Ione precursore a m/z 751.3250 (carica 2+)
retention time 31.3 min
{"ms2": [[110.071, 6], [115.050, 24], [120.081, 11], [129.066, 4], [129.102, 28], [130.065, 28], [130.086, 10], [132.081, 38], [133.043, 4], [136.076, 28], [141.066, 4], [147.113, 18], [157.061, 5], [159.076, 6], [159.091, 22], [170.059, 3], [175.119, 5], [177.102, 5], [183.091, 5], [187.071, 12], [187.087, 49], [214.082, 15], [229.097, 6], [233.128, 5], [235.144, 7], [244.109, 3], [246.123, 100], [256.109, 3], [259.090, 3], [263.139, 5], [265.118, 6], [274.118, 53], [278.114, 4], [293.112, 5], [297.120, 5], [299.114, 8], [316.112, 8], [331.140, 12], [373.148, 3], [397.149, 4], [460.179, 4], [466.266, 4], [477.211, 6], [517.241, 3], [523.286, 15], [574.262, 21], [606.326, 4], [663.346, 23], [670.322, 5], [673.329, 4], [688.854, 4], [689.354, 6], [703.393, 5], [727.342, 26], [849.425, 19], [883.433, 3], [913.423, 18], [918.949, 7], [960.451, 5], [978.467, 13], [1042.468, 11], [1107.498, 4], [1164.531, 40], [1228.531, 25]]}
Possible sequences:
* SWGEEWGM[Oxidation]GGYVK (confidence 99%)
Modified residues: oxidation on M8
Formula: C68H92N16O21S
Calculated mass: 1500.6344 Da
Precursor error: +0.7 ppm
Explained intensity: 66%
Protein: Procathepsin L (CTSL, P07711)
Protein positions: 301-313
Species: Homo sapiens
Neutral mass: 1500.635 Da
Peak annotations: internal-GG = 115.050, y1-H2O = 129.102, y1-NH3 = 130.086, Imm-Y = 136.076, y1 = 147.113, internal-GE-CO = 159.076, Imm-W = 159.091, internal-GE = 187.071, internal-YV-CO = 235.144, internal-WG = 244.109, a2 = 246.123, b2-H2O = 256.109, internal-EE = 259.090, internal-YV = 263.139, b2 = 274.118, internal-GGY = 278.114, internal-GEE = 316.112, b3 = 331.140, internal-WGE = 373.148, b4 = 460.179, y4 = 466.266, y5 = 523.286, y6-CH4SO = 606.326, y7-CH4SO = 663.346, y6 = 670.322, y7 = 727.342, y8-CH4SO = 849.425, y8 = 913.423, y9-CH4SO = 978.467, y9 = 1042.468, y11-CH4SO = 1164.531, y11 = 1228.531

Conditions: Sample origin: Homo sapiens. Sample details: material: urine; clinical group: healthy; extract: protein fraction (ultrafiltration retentate, digested); fraction: fraction 6; method: LC-MS/MS, Q Exactive. The fragments were produced by HCD.